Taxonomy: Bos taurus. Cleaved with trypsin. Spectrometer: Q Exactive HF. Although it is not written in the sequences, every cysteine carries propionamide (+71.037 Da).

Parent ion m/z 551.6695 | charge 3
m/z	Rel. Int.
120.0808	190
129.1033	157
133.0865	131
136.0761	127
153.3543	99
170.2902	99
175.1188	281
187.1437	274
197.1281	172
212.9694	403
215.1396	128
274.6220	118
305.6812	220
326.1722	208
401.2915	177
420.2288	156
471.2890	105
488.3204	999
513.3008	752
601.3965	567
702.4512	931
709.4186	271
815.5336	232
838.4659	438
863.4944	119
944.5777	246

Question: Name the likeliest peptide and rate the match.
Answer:
  DGKIVPVEITISLLR	almost certain, 99%

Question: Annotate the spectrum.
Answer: 175.1188 is y1, 187.1437 is int IT-CO, 197.1281 is int VP, 215.1396 is int IT, 305.6812 is b6++, 326.1722 is int PVE, 401.2915 is y3, 471.2890 is y4-NH3, 488.3204 is y4, 513.3008 is b5, 601.3965 is y5, 702.4512 is y6, 709.4186 is b7, 815.5336 is y7, 838.4659 is b8, 944.5777 is y8

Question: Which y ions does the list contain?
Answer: y1, y3, y4, y5, y6, y7 and y8.

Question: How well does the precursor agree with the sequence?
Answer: Calculated m/z 551.6697 implies an error of -0.4 ppm.

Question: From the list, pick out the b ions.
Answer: b5, b6, b7 and b8.